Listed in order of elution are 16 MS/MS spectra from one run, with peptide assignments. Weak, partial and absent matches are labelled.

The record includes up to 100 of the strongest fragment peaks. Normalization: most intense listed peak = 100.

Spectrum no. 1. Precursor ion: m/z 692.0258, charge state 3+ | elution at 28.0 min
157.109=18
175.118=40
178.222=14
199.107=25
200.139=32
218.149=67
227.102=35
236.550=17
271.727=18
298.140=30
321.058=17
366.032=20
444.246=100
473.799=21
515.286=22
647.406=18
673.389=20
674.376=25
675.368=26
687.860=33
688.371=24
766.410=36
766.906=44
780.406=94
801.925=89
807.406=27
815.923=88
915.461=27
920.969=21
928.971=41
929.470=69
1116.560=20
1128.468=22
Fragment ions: 218.149 is y2 +AK; 444.246 is y4 +PE; 515.286 is y5 +A; 1128.468 is y11; 473.799 is b8²⁺; 687.860 is b12²⁺; 780.406 is b14²⁺ +GQ; 815.923 is b15²⁺ +A; 928.971 is b17²⁺ +PE; 200.139 is y2-H2O; 175.118 is b3-H2O²⁺; 807.406 is b15-NH3²⁺; 199.107 is PE-CO internal; 227.102 is PE internal; 298.140 is APE internal; 929.470 is b17²⁺ M+1
Best candidate: RPLRPQVVTDD(-18.01)DGQAPEAK (10%); RPLRPQVVTDDD(-18.01)GQAPEAK (10%); RPLRPQVVTD(-18.01)DDGQAPEAK (10%); RPLRPQVVT(-18.01)DDDGQAPEAK (5%)
Same sequence; the site is what is uncertain.

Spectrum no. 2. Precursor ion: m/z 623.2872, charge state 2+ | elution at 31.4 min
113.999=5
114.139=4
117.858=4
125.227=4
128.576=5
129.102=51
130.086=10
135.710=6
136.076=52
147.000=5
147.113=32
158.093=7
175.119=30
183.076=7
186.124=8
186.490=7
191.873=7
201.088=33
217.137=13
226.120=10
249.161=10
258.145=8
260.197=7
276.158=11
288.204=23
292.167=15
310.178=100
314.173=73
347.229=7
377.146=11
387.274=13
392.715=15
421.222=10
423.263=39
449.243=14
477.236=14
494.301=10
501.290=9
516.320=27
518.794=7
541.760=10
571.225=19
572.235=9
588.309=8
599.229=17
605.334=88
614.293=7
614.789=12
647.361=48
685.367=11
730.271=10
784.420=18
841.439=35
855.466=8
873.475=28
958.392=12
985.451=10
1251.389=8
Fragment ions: 175.119 is y1 +R; 288.204 is y2 +L; 387.274 is y3 +V; 516.320 is y4 +E; 647.361 is y5 +M; 784.420 is y6 +H; 392.715 is y6²⁺; 841.439 is y7 +G; 421.222 is y7²⁺; 541.760 is y10²⁺ +D(-18.01)GS; 599.229 is b6; 730.271 is b7 +M; 958.392 is b9 +EV; 158.093 is y1-NH3; 614.293 is prec-H2O²⁺; 614.789 is prec-NH3²⁺; 136.076 is immonium Y
Best candidate: YD(-18.01)GSGHMEVLR (60%); YDGS(-18.01)GHMEVLR (25%)
Same sequence; the site is what is uncertain.

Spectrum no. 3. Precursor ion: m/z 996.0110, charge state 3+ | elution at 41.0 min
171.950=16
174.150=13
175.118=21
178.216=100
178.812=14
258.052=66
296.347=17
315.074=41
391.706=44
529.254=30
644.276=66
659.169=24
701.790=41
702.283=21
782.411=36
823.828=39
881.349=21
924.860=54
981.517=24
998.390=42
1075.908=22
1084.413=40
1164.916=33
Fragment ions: 175.118 is y1 +R; 529.254 is y4 +PPC(+57.02); 782.411 is y6 +PR; 391.706 is y6²⁺; 644.276 is y10²⁺; 701.790 is y11²⁺ +D; 823.828 is y13²⁺ +ED; 881.349 is y14²⁺ +D; 924.860 is y15²⁺ +S; 998.390 is y16²⁺ +F; 1084.413 is y18²⁺ +GD; 258.052 is b2 +C(+57.02)N(-17.03); 315.074 is b3 +G; 659.169 is b6 +DND; 1075.908 is y18-NH3²⁺
Best candidate: C(+57.02)N(-17.03)GDNDC(+57.02)GDFSDEDDC(+57.02)ESEPRPPC(+57.02)R (65%); C(+57.02)NGDN(-17.03)DC(+57.02)GDFSDEDDC(+57.02)ESEPRPPC(+57.02)R (5%)
Same sequence; the site is what is uncertain.

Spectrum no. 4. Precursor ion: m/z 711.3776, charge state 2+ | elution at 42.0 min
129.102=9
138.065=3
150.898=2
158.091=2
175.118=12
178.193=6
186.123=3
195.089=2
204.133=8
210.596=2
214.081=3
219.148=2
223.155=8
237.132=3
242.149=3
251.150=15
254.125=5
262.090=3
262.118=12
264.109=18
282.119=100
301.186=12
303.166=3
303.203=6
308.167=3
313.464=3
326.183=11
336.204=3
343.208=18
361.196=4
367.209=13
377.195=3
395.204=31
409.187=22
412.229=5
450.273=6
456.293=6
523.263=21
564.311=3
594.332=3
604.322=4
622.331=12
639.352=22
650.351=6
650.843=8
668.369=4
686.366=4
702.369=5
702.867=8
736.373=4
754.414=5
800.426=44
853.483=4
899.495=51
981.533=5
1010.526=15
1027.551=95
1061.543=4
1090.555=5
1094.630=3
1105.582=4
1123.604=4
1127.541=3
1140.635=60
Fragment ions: 175.118 is y1 +R; 343.208 is y3 +PA; 456.293 is y4 +L; 800.426 is y7 +NT(+27.99)T; 899.495 is y8 +V; 1027.551 is y9 +Q; 1140.635 is y10 +L; 639.352 is y11²⁺ +H; 282.119 is b3 +SGH; 395.204 is b4 +L; 523.263 is b5 +Q; 622.331 is b6 +V; 736.373 is b7 +N; 158.091 is y1-NH3; 326.183 is y3-NH3; 668.369 is y6-H2O; 1010.526 is y9-NH3; 1123.604 is y10-NH3; 264.109 is b3-H2O; 377.195 is b4-H2O; 604.322 is b6-H2O; 1061.543 is b10-H2O; 254.125 is a3; 367.209 is a4; 594.332 is a6; 702.369 is prec-H2O²⁺; 702.867 is prec-NH3²⁺; 195.089 is GH internal; 223.155 is HL-CO internal; 242.149 is LQ internal; 251.150 is HL internal
Best candidate: SGHLQVNT(+27.99)TLPAR (45%); SGHLQVNTT(+27.99)LPAR (45%)
Same sequence; the site is what is uncertain.

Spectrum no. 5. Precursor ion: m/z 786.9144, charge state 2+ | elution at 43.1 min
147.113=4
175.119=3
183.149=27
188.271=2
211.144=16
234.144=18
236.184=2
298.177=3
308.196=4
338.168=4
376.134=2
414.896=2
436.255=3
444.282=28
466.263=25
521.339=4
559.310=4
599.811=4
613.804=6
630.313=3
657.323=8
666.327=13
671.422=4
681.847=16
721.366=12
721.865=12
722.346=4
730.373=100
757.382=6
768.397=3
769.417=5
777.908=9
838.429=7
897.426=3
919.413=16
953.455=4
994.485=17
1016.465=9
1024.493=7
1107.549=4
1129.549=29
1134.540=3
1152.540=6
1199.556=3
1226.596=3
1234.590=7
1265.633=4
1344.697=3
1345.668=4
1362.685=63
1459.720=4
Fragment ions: 147.113 is y1 +K; 234.144 is y2 +S; 444.282 is y4 +PI; 559.310 is y5 +D; 838.429 is y7 +KE(+21.98); 953.455 is y8 +D; 1024.493 is y9 +A; 1152.540 is y10 +Q; 1265.633 is y11 +L; 1362.685 is y12 +P; 681.847 is y12²⁺; 730.373 is y13²⁺ +P; 211.144 is b2 +IP; 308.196 is b3 +P; 1129.549 is b10; 1226.596 is b11 +P; 613.804 is b11²⁺; 1134.540 is y10-H2O; 1345.668 is y12-NH3; 721.366 is y13-H2O²⁺; 721.865 is y13-NH3²⁺; 183.149 is a2; 777.908 is prec-H2O²⁺; 298.177 is PIS internal; 436.255 is PPLQ internal
Best candidate: IPPLQADKEDPISK plus a sodium ion in place of a proton (+21.982 Da), site not determined (90%)

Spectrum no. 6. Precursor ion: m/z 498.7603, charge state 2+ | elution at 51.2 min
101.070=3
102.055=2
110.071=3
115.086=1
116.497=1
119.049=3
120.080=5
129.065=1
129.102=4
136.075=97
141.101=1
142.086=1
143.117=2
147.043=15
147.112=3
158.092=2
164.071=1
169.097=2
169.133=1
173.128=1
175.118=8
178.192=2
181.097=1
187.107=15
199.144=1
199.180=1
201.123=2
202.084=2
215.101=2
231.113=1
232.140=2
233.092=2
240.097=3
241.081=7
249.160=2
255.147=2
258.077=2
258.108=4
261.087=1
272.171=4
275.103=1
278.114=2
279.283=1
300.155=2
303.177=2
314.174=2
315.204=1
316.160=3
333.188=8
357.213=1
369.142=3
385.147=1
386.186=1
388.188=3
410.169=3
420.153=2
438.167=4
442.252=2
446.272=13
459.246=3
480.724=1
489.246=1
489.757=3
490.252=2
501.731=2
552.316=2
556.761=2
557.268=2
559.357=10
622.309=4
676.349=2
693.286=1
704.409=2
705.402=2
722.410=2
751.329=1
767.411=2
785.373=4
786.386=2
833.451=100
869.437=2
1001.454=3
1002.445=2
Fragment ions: 175.118 is y1 +R; 232.140 is y2 +G; 333.188 is y3 +T; 446.272 is y4 +L; 559.357 is y5 +L; 833.451 is y7 +Q(-17.03)Y; 275.103 is b2 +YQ(-17.03); 438.167 is b3 +Y; 158.092 is y1-NH3; 316.160 is y3-NH3; 704.409 is y6-H2O; 258.077 is b2-NH3; 420.153 is b3-H2O; 410.169 is a3; 489.757 is prec-H2O²⁺; 490.252 is prec-NH3²⁺; 388.188 is Q(-17.03)YL internal; 136.075 is immonium Y
Best candidate: YQ(-17.03)YLLTGR (75%)

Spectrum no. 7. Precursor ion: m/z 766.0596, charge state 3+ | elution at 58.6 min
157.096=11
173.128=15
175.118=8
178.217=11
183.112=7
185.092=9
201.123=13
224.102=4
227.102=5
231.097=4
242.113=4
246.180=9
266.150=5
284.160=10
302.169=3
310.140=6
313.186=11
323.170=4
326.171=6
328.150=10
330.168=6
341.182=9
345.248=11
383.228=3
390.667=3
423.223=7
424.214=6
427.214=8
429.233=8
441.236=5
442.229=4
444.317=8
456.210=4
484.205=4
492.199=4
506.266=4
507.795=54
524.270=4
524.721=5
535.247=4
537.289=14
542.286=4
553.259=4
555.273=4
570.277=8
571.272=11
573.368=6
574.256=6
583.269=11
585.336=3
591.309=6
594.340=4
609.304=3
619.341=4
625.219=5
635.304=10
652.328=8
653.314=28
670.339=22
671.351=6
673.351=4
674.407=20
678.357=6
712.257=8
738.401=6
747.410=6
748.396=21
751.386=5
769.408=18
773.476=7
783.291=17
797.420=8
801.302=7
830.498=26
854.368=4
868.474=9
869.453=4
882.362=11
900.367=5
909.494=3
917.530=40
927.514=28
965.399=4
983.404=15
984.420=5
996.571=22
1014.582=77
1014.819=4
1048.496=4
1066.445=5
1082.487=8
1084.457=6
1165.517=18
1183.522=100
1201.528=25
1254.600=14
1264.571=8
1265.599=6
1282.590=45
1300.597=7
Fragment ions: 246.180 is y2 +VK; 345.248 is y3 +V; 173.128 is y3²⁺; 444.317 is y4 +V; 674.407 is y6 +TE; 773.476 is y7 +V; 830.498 is y8 +G; 917.530 is y9 +S; 1014.582 is y10 +P; 507.795 is y10²⁺; 201.123 is b2 +VT; 302.169 is b3 +T; 797.420 is b8; 1183.522 is b12; 1282.590 is b13 +V; 996.571 is y10-H2O; 183.112 is b2-H2O; 284.160 is b3-H2O; 383.228 is b4-H2O; 678.357 is b7-H2O; 1165.517 is b12-H2O; 1264.571 is b13-H2O; 1254.600 is a13; 157.096 is GV internal; 185.092 is PS internal; 224.102 is PSG-H2O internal; 231.097 is TE internal; 242.113 is PSG internal; 330.168 is VTE internal; 341.182 is VPSG internal; 429.233 is VTEV internal; 442.229 is PSGVT internal; 571.272 is PSGVTE internal
Best candidate: VTTVASHTSD(-18.01)SDVPSGVTEVVVK (25%); VTTVASHTSDSD(-18.01)VPSGVTEVVVK (20%); VTT(-18.01)VASHTSDSDVPSGVTEVVVK (15%); VTTVASHTS(-18.01)DSDVPSGVTEVVVK (10%)
Same sequence; the site is what is uncertain.

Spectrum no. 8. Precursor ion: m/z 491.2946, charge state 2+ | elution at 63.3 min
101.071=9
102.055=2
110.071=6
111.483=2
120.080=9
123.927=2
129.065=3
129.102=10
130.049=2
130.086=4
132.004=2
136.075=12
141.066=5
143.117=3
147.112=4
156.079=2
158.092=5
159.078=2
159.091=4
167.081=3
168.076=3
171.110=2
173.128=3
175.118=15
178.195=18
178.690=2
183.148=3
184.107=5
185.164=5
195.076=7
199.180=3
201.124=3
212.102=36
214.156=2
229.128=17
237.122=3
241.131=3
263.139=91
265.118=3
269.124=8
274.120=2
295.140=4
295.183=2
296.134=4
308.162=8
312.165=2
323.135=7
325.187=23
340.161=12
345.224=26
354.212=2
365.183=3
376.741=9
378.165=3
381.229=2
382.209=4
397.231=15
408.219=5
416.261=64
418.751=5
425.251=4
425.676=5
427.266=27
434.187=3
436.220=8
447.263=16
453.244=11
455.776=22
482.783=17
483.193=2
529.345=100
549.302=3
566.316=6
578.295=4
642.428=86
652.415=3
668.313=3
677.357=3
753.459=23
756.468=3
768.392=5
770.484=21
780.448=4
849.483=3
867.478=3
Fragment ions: 175.118 is y1 +R; 345.224 is y3 +GL; 416.261 is y4 +A; 529.345 is y5 +L; 642.428 is y6 +L; 770.484 is y7 +Q; 427.266 is y8²⁺ +T(-18.01); 455.776 is y9²⁺ +G; 129.065 is b2 +AG; 212.102 is b3 +T(-18.01); 340.161 is b4 +Q; 453.244 is b5 +L; 158.092 is y1-NH3; 753.459 is y7-NH3; 418.751 is y8-NH3²⁺; 447.263 is y9-NH3²⁺; 323.135 is b4-NH3; 436.220 is b5-NH3; 549.302 is b6-NH3; 677.357 is b8-NH3; 101.071 is a2; 184.107 is a3; 312.165 is a4; 425.251 is a5; 482.783 is prec-NH3²⁺; 141.066 is GT(-18.01) internal; 143.117 is GL-CO internal; 171.110 is GL internal; 269.124 is GT(-18.01)Q internal; 325.187 is T(-18.01)QL internal; 382.209 is GT(-18.01)QL internal
Best candidate: AGT(-18.01)QLLAGLR (90%)

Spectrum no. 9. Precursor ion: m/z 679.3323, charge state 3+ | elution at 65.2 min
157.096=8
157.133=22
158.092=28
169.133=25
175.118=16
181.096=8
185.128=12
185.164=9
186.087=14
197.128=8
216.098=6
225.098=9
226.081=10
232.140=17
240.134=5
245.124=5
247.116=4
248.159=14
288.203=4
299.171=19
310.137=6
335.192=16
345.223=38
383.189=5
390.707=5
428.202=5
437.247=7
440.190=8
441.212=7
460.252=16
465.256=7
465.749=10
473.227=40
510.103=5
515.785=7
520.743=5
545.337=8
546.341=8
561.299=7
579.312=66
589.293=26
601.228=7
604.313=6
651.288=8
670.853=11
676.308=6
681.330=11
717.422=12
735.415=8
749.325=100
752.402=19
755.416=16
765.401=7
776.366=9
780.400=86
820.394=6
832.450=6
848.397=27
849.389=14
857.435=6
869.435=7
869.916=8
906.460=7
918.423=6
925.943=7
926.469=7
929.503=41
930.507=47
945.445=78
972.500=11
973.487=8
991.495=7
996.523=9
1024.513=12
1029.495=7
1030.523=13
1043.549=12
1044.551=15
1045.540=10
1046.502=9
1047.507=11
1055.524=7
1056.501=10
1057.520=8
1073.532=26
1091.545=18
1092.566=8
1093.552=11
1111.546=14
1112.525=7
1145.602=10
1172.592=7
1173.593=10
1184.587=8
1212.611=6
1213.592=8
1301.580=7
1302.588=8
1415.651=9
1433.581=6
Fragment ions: 175.118 is y1 +R; 232.140 is y2 +G; 345.223 is y3 +I; 460.252 is y4 +D; 589.293 is y5 +E; 749.325 is y6 +C(+57.02); 848.397 is y7 +V; 945.445 is y8 +P; 473.227 is y8²⁺; 1046.502 is y9 +T; 1301.580 is y12 +D(-18.01)GT; 651.288 is y12²⁺; 776.366 is y14²⁺ +HL; 925.943 is y17²⁺ +LVS; 186.087 is b2 +NA; 299.171 is b3 +L; 735.415 is b7; 1091.545 is b11; 604.313 is b6-H2O; 972.500 is b10-H2O; 1073.532 is b11-H2O; 158.092 is a2; 437.247 is LVSH internal; 601.228 is PVC(+57.02)ED internal; 1047.507 is y9 M+1; 1302.588 is y12 M+1
Best candidate: NALVSHLD(-18.01)GTTPVC(+57.02)EDIGR (50%); NALVSHLDGT(-18.01)TPVC(+57.02)EDIGR (35%); NALVSHLDGTT(-18.01)PVC(+57.02)EDIGR (5%)
Same sequence; the site is what is uncertain.

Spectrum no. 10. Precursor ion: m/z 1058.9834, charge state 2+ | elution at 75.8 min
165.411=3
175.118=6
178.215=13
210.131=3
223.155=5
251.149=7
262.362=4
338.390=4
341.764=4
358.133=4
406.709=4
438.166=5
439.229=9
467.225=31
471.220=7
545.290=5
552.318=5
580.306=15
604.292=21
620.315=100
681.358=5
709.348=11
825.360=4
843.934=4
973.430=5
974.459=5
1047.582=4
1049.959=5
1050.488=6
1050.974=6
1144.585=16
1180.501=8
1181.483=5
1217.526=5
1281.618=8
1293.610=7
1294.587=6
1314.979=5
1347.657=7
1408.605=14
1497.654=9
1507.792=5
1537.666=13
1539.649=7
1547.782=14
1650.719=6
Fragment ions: 175.118 is y1 +R; 620.315 is y5; 1181.483 is y10; 1294.587 is y11 +L; 1408.605 is y12 +N; 1537.666 is y13 +E; 1650.719 is y14 +I; 467.225 is b4; 580.306 is b5 +I; 709.348 is b6 +E; 1497.654 is b13; 439.229 is a4; 681.358 is a6; 1049.959 is prec-H2O²⁺; 1050.488 is prec-NH3²⁺; 223.155 is LH-CO internal; 251.149 is LH internal
Best candidate: SELHIENLN(+0.98)MEADPGQYR (60%); SELHIEN(+0.98)LNMEADPGQYR (15%)
Same sequence; the site is what is uncertain.

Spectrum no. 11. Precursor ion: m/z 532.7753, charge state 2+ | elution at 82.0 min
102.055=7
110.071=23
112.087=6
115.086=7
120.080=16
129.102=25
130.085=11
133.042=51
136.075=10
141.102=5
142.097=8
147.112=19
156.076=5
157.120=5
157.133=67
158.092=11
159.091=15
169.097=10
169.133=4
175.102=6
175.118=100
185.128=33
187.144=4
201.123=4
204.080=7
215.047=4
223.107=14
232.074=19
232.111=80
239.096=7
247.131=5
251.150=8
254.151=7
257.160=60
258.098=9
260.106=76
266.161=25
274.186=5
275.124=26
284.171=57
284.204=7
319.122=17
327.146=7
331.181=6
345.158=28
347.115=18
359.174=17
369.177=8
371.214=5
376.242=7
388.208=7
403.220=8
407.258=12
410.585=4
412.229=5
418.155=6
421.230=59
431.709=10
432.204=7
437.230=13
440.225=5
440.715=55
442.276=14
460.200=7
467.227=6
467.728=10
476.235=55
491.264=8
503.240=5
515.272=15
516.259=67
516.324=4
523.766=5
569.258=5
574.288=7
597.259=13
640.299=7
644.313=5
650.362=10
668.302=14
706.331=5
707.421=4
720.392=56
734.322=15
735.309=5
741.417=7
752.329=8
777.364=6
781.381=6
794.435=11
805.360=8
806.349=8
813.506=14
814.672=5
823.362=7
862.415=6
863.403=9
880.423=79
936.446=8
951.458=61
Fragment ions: 147.112 is y1 +K; 284.171 is y2 +H; 421.230 is y3 +H; 720.392 is y5 +WI; 880.423 is y6 +C(+57.02); 440.715 is y6²⁺; 951.458 is y7 +A; 476.235 is y7²⁺; 185.128 is b2 +IA; 345.158 is b3 +C(+57.02); 781.381 is b6 +WIH; 129.102 is y1-H2O; 130.085 is y1-NH3; 266.161 is y2-H2O; 403.220 is y3-H2O; 863.403 is y6-NH3; 432.204 is y6-NH3²⁺; 327.146 is b3-H2O; 157.133 is a2; 523.766 is prec-H2O²⁺; 388.208 is IHH internal; 418.155 is AC(+57.02)W internal; 437.230 is WIH internal; 460.200 is C(+57.02)WI internal; 574.288 is WIHH internal; 597.259 is C(+57.02)WIH internal; 110.071 is immonium H; 133.042 is immonium C(cam); 159.091 is immonium W
Best candidate: IAC(+57.02)WIHHK (99%)

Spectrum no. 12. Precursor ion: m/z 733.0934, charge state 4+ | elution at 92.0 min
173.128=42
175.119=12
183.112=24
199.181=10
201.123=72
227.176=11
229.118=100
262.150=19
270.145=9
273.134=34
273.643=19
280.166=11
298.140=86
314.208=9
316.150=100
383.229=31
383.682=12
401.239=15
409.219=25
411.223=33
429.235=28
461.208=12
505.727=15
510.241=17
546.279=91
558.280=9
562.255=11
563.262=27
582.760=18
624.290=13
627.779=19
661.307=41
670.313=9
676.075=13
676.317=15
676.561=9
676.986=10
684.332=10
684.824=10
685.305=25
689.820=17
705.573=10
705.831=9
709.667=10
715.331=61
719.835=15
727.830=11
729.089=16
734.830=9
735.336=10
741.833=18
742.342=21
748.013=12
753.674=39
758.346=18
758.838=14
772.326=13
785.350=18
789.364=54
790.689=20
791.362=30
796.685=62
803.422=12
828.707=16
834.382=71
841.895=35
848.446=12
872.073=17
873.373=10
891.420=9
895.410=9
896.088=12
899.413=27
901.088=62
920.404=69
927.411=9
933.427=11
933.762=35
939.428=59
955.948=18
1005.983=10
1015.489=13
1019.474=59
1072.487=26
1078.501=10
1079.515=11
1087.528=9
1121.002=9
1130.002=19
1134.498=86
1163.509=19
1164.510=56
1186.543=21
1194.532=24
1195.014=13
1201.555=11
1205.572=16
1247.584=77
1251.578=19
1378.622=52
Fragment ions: 175.119 is y1 +R; 262.150 is y2 +S; 409.219 is y3 +F; 546.279 is y4 +H; 273.643 is y4²⁺; 661.307 is y5 +D; 789.364 is y6 +Q; 920.404 is y7 +M; 1019.474 is y8 +V; 510.241 is y8²⁺; 1134.498 is y9 +D; 1247.584 is y10 +L; 624.290 is y10²⁺; 1378.622 is y11 +M; 689.820 is y11²⁺; 758.346 is y12²⁺ +H; 676.986 is y16³⁺; 1072.487 is y17²⁺ +D; 715.331 is y17³⁺; 1130.002 is y18²⁺ +N(+0.98); 753.674 is y18³⁺; 1194.532 is y19²⁺ +E; 796.685 is y19³⁺; 834.382 is y20³⁺ +L; 872.073 is y21³⁺ +L; 901.088 is y22³⁺ +S; 939.428 is y23³⁺ +D; 229.118 is b2 +ID; 316.150 is b3 +S; 429.235 is b4 +L; 841.895 is b14²⁺; 955.948 is b16²⁺ +LD; 1121.002 is y18-H2O²⁺; 298.140 is b3-H2O; 411.223 is b4-H2O; 201.123 is a2; 401.239 is a4; 199.181 is LL-CO internal; 227.176 is LL internal; 314.208 is SLL internal
Best candidate: IDSLLEN(+0.98)DRQQTHMLDVMQDHFSR (90%)

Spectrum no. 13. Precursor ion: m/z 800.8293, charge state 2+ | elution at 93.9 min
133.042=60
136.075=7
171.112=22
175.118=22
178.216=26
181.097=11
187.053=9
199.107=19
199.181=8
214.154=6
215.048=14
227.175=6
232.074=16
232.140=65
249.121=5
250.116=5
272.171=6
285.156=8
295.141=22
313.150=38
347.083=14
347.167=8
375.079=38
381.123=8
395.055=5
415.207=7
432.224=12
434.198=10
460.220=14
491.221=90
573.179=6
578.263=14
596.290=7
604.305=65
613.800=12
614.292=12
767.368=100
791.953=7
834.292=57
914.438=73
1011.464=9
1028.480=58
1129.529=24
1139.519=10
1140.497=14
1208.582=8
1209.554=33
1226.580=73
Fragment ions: -
Best candidate: unassigned

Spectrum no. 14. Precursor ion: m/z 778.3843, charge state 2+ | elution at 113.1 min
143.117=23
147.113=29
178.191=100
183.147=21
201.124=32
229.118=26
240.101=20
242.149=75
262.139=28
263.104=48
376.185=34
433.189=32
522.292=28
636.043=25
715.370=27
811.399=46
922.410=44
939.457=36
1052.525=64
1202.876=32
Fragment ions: 147.113 is y1 +K; 262.139 is y2 +D; 522.292 is y4 +LF; 811.399 is y7 +SSN(+0.98); 939.457 is y8 +Q; 1052.525 is y9 +I; 263.104 is b2 +FD; 376.185 is b3 +L; 922.410 is y8-NH3; 201.124 is DL-CO internal; 229.118 is DL internal; 242.149 is LQ internal
Best candidate: FDLQIQSSN(+0.98)LFDK (95%)

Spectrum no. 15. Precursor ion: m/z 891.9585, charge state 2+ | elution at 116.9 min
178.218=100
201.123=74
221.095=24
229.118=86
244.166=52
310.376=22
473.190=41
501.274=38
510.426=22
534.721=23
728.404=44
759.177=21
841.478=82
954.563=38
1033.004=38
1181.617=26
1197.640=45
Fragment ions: 244.166 is y2 +PK; 501.274 is y5 +GAE; 728.404 is y7 +NL; 841.478 is y8 +L; 954.563 is y9 +I; 1197.640 is y11 +DQ; 229.118 is b2 +VE; 473.190 is b4 +ED; 201.123 is a2
Best candidate: VEEDLDQILNLGAEPK (99%)

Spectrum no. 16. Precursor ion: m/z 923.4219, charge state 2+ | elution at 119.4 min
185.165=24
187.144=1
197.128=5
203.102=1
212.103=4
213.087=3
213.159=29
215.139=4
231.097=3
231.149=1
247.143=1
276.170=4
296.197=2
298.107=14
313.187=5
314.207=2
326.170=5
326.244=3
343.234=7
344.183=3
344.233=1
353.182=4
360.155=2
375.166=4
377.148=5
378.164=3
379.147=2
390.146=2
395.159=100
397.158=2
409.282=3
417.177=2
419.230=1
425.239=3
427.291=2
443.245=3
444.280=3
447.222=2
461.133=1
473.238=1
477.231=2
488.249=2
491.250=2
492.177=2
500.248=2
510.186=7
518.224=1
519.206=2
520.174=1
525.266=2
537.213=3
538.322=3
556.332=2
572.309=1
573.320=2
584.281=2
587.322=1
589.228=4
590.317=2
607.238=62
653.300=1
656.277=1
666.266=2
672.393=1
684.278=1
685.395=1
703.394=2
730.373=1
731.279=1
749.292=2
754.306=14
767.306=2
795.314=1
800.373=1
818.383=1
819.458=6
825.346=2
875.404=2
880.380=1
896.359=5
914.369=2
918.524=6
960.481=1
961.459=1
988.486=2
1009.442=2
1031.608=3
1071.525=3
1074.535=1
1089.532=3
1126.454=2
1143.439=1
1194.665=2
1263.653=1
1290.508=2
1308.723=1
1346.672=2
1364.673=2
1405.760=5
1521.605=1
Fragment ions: 298.107 is y2 +C(+47.98)K; 395.159 is y3 +P; 510.186 is y4 +D; 607.238 is y5 +P; 754.306 is y6 +F; 825.346 is y7 +A; 1143.439 is y10 +GTC(+57.02); 1290.508 is y11 +F; 213.159 is b2 +IV; 326.244 is b3 +I; 427.291 is b4 +T; 556.332 is b5 +E; 377.148 is y3-H2O; 492.177 is y4-H2O; 589.228 is y5-H2O; 409.282 is b4-H2O; 538.322 is b5-H2O; 685.395 is b6-H2O; 1074.535 is b10-H2O; 185.165 is a2; 187.144 is IT-CO internal; 197.128 is IT-H2O internal; 203.102 is TE-CO internal; 213.087 is PD internal; 215.139 is IT internal; 231.097 is TE internal; 296.197 is VIT-H2O internal; 314.207 is VIT internal; 326.170 is ITE-H2O internal; 344.183 is ITE internal; 360.155 is FPD internal; 378.164 is TEF internal; 390.146 is GTC(+57.02)A internal; 461.133 is PDPC(+47.98) internal; 491.250 is ITEF internal
Best candidate: IVITEFGTC(+57.02)AFPDPC(+47.98)K (50%)

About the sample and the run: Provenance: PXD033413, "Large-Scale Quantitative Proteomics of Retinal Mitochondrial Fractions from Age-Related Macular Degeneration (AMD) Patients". Sample from Homo sapiens. The peptides result from digestion with trypsin. Run on Orbitrap Fusion Lumos.